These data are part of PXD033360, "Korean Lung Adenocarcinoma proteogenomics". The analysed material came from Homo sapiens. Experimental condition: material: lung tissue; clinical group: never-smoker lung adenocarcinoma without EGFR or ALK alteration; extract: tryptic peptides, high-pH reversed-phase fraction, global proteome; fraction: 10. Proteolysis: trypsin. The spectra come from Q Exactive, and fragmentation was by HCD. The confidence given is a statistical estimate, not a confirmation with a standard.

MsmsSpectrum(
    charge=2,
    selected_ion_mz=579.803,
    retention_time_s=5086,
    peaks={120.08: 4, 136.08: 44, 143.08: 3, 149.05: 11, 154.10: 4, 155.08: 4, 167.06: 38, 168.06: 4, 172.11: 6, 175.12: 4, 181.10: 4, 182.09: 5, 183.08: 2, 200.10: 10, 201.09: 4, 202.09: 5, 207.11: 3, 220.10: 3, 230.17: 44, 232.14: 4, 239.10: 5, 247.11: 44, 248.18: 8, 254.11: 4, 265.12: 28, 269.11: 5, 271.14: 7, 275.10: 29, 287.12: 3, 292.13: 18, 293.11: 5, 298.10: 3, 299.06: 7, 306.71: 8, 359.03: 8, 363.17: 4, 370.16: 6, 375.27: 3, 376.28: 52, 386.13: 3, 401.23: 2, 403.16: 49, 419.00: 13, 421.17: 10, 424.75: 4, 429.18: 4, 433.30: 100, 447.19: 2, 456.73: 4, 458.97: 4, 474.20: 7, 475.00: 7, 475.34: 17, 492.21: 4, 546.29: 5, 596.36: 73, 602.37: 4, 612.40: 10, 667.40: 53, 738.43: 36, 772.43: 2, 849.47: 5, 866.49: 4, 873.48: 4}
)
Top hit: EYQAAYGK[TMT6plex]
Confidence: 99%
Formula: C50[13C]4H80N11[15N]O16; Calculated monoisotopic mass: 1157.5920 Da; Intensity explained: 67%; Backbone bonds with an ion: 6 of 7; From protein: Annexin A3 (ANXA3, P12429); Stretches of unproven order: E1-Y2
Peak labels: 136.08 (imm. Y), 143.08 (internal-AA), 172.11 (internal-QA-CO), 200.10 (internal-QA), 230.17 (cleaved tag), 265.12 (a2), 271.14 (internal-QAA), 275.10 (b2-H2O), 292.13 (internal-YQ), 293.11 (b2), 363.17 (internal-YQA), 376.28 (y1), 403.16 (b3-H2O), 421.17 (b3), 433.30 (y2), 474.20 (b4-H2O), 492.21 (b4), 596.36 (y3), 667.40 (y4), 738.43 (y5), 849.47 (y6-NH3), 866.49 (y6)